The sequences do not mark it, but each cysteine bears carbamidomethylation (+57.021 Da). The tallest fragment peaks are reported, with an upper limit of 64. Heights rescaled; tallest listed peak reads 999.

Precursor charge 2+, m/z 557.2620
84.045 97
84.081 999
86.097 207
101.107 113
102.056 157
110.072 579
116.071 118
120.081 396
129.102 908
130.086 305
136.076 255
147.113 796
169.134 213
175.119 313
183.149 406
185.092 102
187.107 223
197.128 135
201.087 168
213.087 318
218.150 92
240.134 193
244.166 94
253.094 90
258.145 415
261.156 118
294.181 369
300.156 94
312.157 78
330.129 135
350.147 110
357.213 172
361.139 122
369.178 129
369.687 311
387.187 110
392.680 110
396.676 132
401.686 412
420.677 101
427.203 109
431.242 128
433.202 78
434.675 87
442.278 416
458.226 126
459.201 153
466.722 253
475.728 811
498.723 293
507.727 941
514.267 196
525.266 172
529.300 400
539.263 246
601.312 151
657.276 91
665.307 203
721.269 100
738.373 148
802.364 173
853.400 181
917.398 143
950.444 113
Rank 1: VPDHSM(ox)HFK
Confidence in the match: 99%
Modified residues: oxidation on M6
Precursor mass error: +1.9 ppm
Matched intensity: 61%
Bonds covered: 7 of 8
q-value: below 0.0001
Protein's organism: Caenorhabditis elegans
Observed mass: 1112.509 Da
Residues the ladder does not order: S5-M6
What each peak is: 147.11 [y1], 294.18 [y2], 431.24 [y3], 665.31 [y5], 802.36 [y6], 401.69 [y6++], 917.40 [y7], 459.20 [y7++], 507.73 [y8++], 197.13 [b2], 312.16 [b3], 129.10 [y1-H2O], 130.09 [y1-NH3], 601.31 [y5-CH4SO], 738.37 [y6-CH4SO], 369.69 [y6-CH4SO++], 392.68 [y6-H2O++], 853.40 [y7-CH4SO], 427.20 [y7-CH4SO++], 950.44 [y8-CH4SO], 475.73 [y8-CH4SO++], 498.72 [y8-H2O++], 169.13 [a2], 525.27 [precursor-CH4SO++], 350.15 [internal PDH], 721.27 [internal PDHSM(ox)H], 84.08 [imm(K-NH3)], 101.11 [imm(K)], 110.07 [imm(H)], 120.08 [imm(F)]

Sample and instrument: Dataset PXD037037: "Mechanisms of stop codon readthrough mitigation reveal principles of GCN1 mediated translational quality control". The study covers Caenorhabditis elegans and Homo sapiens. The digesting enzyme was trypsin. Instrument = Q Exactive HF; fragmentation = HCD.